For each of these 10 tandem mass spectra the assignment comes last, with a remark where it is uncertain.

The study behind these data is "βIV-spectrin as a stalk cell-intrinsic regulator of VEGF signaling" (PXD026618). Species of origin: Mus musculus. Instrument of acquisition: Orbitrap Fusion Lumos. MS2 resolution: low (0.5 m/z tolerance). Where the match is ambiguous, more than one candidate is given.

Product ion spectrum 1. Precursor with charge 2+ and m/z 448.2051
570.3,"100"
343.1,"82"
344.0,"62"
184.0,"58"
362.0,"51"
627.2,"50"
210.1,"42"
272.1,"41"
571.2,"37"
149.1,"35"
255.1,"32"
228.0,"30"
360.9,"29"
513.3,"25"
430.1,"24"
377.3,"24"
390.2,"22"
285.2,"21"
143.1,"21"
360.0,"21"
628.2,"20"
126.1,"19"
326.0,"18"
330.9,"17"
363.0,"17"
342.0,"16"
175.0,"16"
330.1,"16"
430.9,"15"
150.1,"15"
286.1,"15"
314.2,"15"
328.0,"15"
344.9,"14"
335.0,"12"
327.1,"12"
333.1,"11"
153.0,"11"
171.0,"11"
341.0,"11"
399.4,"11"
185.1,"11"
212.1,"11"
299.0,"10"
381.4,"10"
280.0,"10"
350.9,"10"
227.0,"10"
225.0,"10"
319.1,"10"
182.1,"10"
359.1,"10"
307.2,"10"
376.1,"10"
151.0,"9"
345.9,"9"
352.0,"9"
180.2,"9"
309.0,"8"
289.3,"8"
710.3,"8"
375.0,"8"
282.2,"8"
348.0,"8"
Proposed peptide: S[Phospho]TGGK[Acetyl]APR, 85%; or ST[Phospho]GGK[Acetyl]APR, 15%
Error: -0.4 ppm
Backbone bonds with an ion: 6 of 7
Observed mass: 894.396 Da
Ions assigned (top candidate): y1 175.0, y2 272.1, y3 343.1, y4 513.3, y5 570.3, y6 627.2, y6^2 314.2, b3 326.0, y2-17 255.1, b2-98 171.0, b3-98 228.0, b4-98 285.2, prec-98^2 399.4, y5 M+1 571.2, y6 M+1 628.2

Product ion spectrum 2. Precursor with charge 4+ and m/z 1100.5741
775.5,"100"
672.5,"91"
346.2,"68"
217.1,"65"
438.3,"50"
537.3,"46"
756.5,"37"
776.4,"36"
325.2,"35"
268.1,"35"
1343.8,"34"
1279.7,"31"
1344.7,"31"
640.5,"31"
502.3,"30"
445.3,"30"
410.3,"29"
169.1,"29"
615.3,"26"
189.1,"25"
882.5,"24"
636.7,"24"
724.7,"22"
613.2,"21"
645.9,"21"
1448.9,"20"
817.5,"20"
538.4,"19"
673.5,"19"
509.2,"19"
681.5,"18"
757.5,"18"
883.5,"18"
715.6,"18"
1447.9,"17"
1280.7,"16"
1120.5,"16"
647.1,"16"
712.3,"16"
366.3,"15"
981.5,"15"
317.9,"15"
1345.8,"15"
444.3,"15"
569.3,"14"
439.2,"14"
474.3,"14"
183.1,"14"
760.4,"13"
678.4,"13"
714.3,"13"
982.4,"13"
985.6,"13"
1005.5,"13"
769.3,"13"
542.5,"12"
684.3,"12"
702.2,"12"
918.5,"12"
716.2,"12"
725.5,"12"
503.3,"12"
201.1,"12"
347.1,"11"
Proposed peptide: no peptide assigned
Observed mass: 4398.267 Da

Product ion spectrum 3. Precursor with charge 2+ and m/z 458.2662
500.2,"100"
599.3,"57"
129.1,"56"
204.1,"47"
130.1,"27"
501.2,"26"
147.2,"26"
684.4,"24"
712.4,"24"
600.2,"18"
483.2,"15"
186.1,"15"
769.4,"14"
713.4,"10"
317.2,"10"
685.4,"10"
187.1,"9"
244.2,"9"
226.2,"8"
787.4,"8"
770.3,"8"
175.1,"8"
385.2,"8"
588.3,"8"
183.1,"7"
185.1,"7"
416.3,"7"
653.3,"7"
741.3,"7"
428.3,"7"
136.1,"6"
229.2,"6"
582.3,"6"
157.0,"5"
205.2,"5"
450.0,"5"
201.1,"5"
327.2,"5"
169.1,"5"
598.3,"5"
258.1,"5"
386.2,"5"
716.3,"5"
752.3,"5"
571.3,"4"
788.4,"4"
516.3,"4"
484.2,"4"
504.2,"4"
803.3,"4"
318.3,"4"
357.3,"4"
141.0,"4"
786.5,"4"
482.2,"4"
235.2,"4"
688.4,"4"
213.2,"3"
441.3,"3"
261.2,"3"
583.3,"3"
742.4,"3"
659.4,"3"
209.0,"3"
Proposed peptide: RVEDVLGK, 85%; or [Acetyl]-EKKVAGGGK, 10%
Error: -0.7 ppm
Backbone bonds with an ion: 5 of 7
Observed mass: 914.518 Da
Ions assigned (top candidate): y1 147.2, y2 204.1, y3 317.2, y4 416.3, b3 385.2, b4 500.2, b5 599.3, b6 712.4, b7 769.4, y2-18 186.1, b4-18 482.2, b4-17 483.2, b5-17 582.3, b7-17 752.3, a1 129.1, a3 357.3, a5 571.3, a6 684.4, b4-17 M+1 484.2, b4 M+1 501.2, b5 M+1 600.2, b6 M+1 713.4, b7 M+1 770.3

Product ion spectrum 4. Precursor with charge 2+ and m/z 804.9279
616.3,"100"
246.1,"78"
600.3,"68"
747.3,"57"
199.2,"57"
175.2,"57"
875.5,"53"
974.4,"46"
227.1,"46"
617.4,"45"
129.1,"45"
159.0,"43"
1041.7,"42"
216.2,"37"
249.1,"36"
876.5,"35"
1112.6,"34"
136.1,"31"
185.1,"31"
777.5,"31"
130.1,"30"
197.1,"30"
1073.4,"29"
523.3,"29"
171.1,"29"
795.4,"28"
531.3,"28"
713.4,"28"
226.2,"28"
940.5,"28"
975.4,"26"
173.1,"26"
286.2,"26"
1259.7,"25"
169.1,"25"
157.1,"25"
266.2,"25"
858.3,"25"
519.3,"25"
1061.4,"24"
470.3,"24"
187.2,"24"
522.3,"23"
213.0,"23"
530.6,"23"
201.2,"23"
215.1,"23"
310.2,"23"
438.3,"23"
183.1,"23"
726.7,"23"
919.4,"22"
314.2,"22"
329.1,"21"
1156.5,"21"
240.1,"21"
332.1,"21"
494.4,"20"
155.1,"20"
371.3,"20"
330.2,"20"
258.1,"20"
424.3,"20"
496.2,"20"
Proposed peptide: no confident match
Observed mass: 1607.841 Da

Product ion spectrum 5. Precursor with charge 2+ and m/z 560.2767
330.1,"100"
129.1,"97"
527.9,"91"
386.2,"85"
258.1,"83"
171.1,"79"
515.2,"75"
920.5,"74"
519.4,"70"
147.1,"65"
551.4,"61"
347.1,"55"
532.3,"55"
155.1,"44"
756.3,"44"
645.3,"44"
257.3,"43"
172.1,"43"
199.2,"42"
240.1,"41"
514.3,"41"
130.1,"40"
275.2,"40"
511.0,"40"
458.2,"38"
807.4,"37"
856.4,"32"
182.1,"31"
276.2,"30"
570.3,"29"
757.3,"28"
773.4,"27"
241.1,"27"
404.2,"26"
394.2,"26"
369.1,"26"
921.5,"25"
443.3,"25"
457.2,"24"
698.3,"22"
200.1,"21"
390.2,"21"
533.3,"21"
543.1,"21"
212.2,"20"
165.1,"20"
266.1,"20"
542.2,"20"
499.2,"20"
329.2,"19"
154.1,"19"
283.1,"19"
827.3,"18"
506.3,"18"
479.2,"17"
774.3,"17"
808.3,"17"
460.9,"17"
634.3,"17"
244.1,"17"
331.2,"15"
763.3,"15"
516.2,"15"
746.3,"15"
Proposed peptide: QAM[Oxidation]QIQEQK, 99%
Error: -0.1 ppm
Backbone bonds with an ion: 7 of 8
Observed mass: 1118.539 Da
Ions assigned: y1 147.1, y2 275.2, y3 404.2, y4 532.3, y5 645.3, y6 773.4, y7 920.5, y7^2 460.9, b2 200.1, b3 347.1, y1-18 129.1, y2-18 257.3, b2-18 182.1, b3-18 329.2, b3-17 330.1, b4-18 457.2, b5-18 570.3, b6-18 698.3, b7-18 827.3, prec-18^2 551.4, y4 M+1 533.3, y6 M+1 774.3, y7 M+1 921.5

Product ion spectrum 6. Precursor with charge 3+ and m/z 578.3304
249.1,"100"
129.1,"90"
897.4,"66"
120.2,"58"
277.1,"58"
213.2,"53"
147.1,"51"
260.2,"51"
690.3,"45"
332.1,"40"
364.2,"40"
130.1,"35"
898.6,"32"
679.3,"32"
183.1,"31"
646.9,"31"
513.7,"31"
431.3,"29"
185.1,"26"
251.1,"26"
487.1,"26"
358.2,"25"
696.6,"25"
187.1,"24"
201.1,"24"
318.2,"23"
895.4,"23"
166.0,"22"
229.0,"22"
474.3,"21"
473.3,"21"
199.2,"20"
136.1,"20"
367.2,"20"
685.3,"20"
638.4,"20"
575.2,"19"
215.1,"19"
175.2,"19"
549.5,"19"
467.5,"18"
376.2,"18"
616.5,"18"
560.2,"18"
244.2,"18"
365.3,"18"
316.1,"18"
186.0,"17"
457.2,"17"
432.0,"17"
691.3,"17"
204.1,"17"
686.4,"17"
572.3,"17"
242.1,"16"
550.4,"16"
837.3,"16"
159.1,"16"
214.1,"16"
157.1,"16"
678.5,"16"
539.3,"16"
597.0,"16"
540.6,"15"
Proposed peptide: FEVM[Oxidation]ALKPDLVNVIK selected as M+1, 99%
Backbone bonds with an ion: 8 of 14
Observed mass: 1731.969 Da (M+1 peak)
Ions assigned: y1 147.1, y2 260.2, y4 473.3, y6 685.3, y8 897.4, y9^2 513.7, b2 277.1, b3 376.2, y1-18 129.1, y2-18 242.1, b3-18 358.2, a2 249.1, Imm-F 120.2, y8 M+1 898.6

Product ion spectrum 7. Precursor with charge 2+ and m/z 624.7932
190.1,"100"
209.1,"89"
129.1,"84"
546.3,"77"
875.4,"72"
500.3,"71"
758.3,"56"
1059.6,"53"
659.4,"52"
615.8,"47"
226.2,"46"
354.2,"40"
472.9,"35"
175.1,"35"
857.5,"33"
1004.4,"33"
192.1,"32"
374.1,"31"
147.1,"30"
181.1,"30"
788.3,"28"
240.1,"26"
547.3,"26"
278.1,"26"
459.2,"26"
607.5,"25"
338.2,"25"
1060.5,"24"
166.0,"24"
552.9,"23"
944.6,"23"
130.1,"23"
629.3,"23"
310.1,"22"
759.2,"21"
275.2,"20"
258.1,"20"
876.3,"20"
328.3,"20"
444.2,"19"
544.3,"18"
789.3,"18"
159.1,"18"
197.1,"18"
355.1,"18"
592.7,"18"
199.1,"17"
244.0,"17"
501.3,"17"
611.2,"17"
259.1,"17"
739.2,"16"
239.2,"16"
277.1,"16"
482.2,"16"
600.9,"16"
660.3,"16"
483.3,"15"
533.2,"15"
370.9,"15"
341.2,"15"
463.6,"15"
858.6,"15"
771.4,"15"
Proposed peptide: [Acetyl]-M[Oxidation]DSVEEPQKK, 99%
Error: +1.2 ppm
Backbone bonds with an ion: 8 of 9
Observed mass: 1247.572 Da
Ions assigned: y1 147.1, y2 275.2, y4 500.3, y5 629.3, y6 758.3, y7 857.5, y8 944.6, y8^2 472.9, y9 1059.6, b1 190.1, y1-18 129.1, b3-18 374.1, a2 277.1, prec-18^2 615.8, y4 M+1 501.3, y6 M+1 759.2, y7 M+1 858.6, y9 M+1 1060.5

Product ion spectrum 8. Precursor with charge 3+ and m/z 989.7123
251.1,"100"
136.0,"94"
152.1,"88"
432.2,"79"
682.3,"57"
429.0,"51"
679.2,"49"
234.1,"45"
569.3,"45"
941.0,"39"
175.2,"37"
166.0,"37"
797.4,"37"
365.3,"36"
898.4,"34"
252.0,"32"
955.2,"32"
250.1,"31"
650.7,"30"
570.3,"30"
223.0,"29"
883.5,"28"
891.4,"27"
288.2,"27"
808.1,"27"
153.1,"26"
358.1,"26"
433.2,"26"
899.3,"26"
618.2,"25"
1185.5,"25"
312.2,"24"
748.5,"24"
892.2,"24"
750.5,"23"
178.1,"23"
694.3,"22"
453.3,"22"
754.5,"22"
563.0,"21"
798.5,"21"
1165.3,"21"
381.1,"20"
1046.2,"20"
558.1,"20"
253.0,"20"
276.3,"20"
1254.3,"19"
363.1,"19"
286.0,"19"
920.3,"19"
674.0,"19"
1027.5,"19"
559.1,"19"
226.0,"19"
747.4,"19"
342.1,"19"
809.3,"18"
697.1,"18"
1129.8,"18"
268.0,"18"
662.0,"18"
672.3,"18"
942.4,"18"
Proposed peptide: no reliable match
Observed mass: 2966.115 Da

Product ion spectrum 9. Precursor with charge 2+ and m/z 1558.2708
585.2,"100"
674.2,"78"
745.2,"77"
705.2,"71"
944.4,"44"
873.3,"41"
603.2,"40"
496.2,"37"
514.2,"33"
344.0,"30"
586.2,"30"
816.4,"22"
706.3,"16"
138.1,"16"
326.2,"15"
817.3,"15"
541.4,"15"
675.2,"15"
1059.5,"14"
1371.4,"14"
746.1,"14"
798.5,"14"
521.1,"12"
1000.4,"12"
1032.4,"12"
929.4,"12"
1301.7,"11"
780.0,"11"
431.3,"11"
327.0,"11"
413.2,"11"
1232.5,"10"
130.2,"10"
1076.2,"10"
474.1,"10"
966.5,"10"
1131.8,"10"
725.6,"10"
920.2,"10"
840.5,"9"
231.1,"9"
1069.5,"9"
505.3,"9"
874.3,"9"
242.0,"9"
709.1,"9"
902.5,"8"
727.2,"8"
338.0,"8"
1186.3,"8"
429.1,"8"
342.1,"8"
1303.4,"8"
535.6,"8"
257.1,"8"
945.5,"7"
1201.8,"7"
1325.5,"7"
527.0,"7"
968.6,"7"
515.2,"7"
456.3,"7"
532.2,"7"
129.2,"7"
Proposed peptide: unidentified
Observed mass: 3114.527 Da

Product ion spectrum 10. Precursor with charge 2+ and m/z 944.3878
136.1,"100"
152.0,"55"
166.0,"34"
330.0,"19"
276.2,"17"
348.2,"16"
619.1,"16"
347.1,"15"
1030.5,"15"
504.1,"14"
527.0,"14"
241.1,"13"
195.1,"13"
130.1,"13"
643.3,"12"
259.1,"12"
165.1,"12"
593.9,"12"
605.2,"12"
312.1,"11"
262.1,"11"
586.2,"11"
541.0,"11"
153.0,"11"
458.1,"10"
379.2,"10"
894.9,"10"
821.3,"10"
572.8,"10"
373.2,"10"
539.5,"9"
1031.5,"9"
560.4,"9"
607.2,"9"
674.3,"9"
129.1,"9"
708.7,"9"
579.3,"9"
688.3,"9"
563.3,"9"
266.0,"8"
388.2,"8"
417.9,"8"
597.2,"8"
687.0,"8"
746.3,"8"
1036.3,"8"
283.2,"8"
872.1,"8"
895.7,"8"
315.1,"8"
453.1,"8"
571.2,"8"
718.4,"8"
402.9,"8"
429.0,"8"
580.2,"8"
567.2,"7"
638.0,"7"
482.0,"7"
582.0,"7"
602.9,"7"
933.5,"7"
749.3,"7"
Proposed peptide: M[Oxidation]QAESQS[Phospho]PTNVDLEDK, 90%; or M[Oxidation]QAES[Phospho]QSPTNVDLEDK, 5%
Error: +0.3 ppm
Backbone bonds with an ion: 9 of 15
Observed mass: 1886.761 Da
Ions assigned (top candidate): y2 262.1, y4 504.1, y5 619.1, y6 718.4, y8 933.5, y9 1030.5, b2 276.2, b3 347.1, b5 563.3, y1-18 129.1, y1-17 130.1, y3-18 373.2, b2-17 259.1, b3-17 330.0, b4-18 458.1, b6-17 674.3, y9 M+1 1031.5